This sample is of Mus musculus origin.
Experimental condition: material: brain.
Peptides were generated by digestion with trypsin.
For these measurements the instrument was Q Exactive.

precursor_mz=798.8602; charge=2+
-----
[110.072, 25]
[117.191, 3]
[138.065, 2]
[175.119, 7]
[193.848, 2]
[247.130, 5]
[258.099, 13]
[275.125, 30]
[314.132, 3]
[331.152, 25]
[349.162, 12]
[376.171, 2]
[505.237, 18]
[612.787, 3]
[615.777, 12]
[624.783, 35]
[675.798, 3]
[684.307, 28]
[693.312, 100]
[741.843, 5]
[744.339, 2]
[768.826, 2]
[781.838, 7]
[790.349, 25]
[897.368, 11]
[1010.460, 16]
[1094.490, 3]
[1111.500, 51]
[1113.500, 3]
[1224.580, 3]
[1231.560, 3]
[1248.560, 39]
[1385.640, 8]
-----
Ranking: {"NPHHTLNYDSNER": "near certain"}
PTMs: none | Chemical formula: C66H97N23O24 | Bonds covered: 8 of 12 | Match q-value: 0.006 | Source protein: A-kinase anchor protein SPHKAP (Sphkap, Q6NSW3) | Organism: Mus musculus | Measured neutral mass: 1595.706 Da | Order not fixed by the main ion series: N7-D9, S10-E12
Fragment annotation:
693.312,y11++
1111.500,y9+
1248.560,y10+
624.783,y10++
275.125,internal HH
684.307,y11-H2O++
110.072,immonium H
331.152,b3-H2O+
790.349,prec-NH3++
505.237,y4+
1010.460,y8+
349.162,b3+
615.777,y10-H2O++
897.368,y7+
175.119,y1+
247.130,internal HH-CO
741.843,y12++
376.171,internal HHT